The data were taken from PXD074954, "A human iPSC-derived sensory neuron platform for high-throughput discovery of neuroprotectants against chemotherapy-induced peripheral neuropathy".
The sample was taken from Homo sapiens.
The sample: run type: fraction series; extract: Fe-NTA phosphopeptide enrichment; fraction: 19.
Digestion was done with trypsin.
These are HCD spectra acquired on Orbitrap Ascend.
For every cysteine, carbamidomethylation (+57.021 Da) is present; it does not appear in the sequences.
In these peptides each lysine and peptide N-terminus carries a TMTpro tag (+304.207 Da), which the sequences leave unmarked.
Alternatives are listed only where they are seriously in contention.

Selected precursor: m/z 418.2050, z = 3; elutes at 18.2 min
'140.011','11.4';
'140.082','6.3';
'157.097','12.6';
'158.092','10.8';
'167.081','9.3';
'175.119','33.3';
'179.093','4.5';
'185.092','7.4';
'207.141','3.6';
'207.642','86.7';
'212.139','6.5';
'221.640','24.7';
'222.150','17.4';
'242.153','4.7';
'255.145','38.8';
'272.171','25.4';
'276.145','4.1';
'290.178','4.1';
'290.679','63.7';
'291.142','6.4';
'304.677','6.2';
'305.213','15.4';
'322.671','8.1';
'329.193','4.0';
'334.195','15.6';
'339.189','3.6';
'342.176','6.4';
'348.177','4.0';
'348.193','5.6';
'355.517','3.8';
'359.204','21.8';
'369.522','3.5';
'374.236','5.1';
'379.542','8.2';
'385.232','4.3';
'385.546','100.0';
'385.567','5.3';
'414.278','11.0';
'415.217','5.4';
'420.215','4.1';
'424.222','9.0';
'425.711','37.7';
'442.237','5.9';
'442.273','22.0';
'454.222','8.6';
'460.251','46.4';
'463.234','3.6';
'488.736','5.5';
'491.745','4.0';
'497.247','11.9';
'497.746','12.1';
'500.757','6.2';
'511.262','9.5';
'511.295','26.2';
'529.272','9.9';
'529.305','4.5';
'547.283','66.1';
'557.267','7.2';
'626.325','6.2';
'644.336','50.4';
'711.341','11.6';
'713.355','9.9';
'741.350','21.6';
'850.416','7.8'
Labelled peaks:
* 175.12 = y1 +R
* 272.17 = y2 +P
* 359.20 = y3 +S
* 460.25 = y4 +T
* 547.28 = y5 +S
* 644.34 = y6 +P
* 322.67 = y6^2
* 442.27 = b1 +H
* 221.64 = b1^2
* 158.09 = y1-NH3
* 255.15 = y2-NH3
* 342.18 = y3-NH3
* 442.24 = y4-H2O
* 529.27 = y5-H2O
* 626.33 = y6-H2O
* 713.36 = y7-H3PO4
* 511.30 = b2-H3PO4
* 304.68 = b3-H3PO4^2
* 348.19 = b4-H3PO4^2
* 414.28 = a1
* 385.55 = p-H3PO4^3
* 157.10 = internal-PS-CO
* 167.08 = internal-PS-H2O
* 185.09 = internal-PS
* 305.21 = whole tag
First choice: HS(ph)PSTSPR
Estimated probability: 0.99
Alternative assignments: none
Modifications: phosphorylation on S2
Monoisotopic mass: 1251.5934 Da
Bonds covered: 7 of 7
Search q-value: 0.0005
Protein's organism: Homo sapiens
Order taken from the database: none